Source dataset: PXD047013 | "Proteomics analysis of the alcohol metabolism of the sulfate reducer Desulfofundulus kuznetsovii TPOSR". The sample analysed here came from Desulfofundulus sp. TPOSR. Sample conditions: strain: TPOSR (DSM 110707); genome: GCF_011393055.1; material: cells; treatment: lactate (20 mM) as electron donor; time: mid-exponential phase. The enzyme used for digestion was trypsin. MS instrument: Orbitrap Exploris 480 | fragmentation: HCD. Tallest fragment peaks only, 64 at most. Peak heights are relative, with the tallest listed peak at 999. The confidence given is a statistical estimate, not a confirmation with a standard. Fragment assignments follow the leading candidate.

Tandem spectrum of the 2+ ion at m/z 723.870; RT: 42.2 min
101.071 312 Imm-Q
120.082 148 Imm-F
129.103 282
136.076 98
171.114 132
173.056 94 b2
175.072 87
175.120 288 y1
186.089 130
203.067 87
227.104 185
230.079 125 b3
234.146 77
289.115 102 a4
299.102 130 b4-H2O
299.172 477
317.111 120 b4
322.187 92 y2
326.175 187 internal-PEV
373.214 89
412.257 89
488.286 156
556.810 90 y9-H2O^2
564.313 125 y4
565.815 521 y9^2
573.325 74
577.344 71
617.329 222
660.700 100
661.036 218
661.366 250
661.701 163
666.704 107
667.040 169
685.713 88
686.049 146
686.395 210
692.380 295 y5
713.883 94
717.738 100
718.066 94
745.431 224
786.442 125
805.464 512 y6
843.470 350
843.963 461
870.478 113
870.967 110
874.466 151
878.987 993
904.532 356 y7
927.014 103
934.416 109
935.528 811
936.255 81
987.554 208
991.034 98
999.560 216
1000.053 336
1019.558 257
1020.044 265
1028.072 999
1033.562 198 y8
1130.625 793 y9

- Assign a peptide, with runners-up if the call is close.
  DGGSPEVIQEIFR
Estimated probability: 99%
Another precursor seems to contribute: IGQLANSIREVLEKELAER, charge 3, m/z 723.41; its peaks: b2 171.114, b3 299.172, b4 412.257, y4 488.286, y5 617.329, y7 874.466, y8 987.554